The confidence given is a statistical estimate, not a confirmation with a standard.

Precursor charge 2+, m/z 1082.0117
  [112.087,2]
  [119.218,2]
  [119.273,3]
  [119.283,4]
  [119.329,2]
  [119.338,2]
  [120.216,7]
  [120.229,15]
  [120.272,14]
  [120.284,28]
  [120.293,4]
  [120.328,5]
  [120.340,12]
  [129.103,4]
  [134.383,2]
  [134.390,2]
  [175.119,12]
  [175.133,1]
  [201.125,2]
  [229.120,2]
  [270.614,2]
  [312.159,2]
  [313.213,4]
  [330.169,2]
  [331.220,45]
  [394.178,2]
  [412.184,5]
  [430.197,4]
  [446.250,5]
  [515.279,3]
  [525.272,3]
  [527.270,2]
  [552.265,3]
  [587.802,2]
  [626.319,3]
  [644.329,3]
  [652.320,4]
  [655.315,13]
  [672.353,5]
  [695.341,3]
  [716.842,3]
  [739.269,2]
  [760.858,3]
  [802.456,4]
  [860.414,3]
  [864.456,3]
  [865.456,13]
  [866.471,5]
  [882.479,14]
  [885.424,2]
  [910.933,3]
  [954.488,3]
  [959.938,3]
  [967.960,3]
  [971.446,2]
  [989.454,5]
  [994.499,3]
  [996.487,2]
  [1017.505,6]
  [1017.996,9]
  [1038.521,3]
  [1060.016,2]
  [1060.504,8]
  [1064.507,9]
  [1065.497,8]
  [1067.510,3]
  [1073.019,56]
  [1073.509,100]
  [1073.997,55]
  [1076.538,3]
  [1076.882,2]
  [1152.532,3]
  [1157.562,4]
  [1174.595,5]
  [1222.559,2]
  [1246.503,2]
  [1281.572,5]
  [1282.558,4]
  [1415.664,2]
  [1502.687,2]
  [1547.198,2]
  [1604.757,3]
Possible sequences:
#1 EVNSLTSEEYEPLPEDRR	99%
Mods: none | Calculated mass: 2162.0128 Da | Mass error: -1.8 ppm | Matched intensity: 57% | Bonds covered: 14 of 17 | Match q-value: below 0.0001 | Protein match: Phosphoglucomutase/phosphomannomutase alpha/beta/alpha domain I (Amuc_0155, B2ULV5) | Position in protein: 227-244 | Taxon: Akkermansia muciniphila | Observed mass: 2162.009 Da
Peaks accounted for:
| m/z | ion |
|---|---|
| 112.087 | imm(R-NH3) |
| 175.119 | y1 |
| 201.125 | a2 |
| 229.120 | b2 |
| 313.213 | y2-H2O |
| 331.220 | y2 |
| 412.184 | b4-H2O |
| 430.197 | b4 |
| 446.250 | y3 |
| 525.272 | b5-H2O |
| 587.802 | y9++ |
| 626.319 | b6-H2O |
| 644.329 | b6 |
| 652.320 | y10++ |
| 655.315 | y5-NH3 |
| 672.353 | y5 |
| 716.842 | y11++ |
| 860.414 | b8 |
| 864.456 | y7-H2O |
| 865.456 | y7-NH3 |
| 882.479 | y7 |
| 910.933 | y15++ |
| 967.960 | y16++ |
| 971.446 | b9-H2O |
| 989.454 | b9 |
| 994.499 | y8-NH3 |
| 1017.505 | y17++ |
| 1073.019 | prec-H2O++ |
| 1073.509 | prec-NH3++ |
| 1152.532 | b10 |
| 1157.562 | y9-NH3 |
| 1174.595 | y9 |
| 1281.572 | b11 |
| 1415.664 | y11-NH3 |
| 1502.687 | y12-NH3 |

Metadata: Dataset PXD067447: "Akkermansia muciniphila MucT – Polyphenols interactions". Species: Akkermansia muciniphila ATCC BAA-835. The sample: strain: MucT (ATCC BAA-835); material: cells; medium: basal medium; treatment: vehicle control; time: 12 h. The enzyme used for digestion was trypsin. MS2 spectra: HCD, acquired on Orbitrap Exploris 480.